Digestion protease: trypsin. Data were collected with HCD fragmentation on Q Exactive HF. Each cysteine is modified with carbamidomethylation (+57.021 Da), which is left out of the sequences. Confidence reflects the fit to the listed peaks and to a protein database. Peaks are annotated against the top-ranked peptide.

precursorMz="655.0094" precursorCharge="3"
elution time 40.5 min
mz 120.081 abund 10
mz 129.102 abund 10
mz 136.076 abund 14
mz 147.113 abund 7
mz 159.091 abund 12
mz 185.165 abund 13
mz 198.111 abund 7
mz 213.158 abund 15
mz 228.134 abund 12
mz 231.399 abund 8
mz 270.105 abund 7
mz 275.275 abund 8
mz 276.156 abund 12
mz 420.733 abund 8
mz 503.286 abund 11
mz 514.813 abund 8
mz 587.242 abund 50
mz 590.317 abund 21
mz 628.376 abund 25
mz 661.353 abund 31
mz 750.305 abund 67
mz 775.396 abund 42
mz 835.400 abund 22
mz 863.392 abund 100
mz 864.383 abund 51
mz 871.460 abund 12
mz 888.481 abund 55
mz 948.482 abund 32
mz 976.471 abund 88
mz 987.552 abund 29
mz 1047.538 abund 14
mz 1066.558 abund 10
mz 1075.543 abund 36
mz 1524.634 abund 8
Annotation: 147.113 y(1) +K, 276.156 y(2) +E, 503.286 y(4) +NI, 590.317 y(5) +S, 661.353 y(6) +A, 775.396 y(7) +N, 888.481 y(8) +I, 987.552 y(9) +V, 587.242 b(5), 750.305 b(6) +Y, 863.392 b(7) +L, 976.471 b(8) +L, 1075.543 b(9) +V, 129.102 y(1)-H2O, 871.460 y(8)-NH3, 835.400 a(7), 948.482 a(8), 185.165 internal-LV-CO, 213.158 internal-LV, 228.134 internal-IN, 136.076 imm Y
Rank 1: RGEEDYLLVINASNIEK
Est. probability: 99%
Competing matches: none found
Modifications: none
Molecular formula: C85H139N23O30
Monoisotopic mass: 1962.0058 Da
Error: +0.3 ppm
Explained intensity: 79%
Cleavages seen: 11 of 16
Order not fixed by the main ion series: R1-D5, N14-I15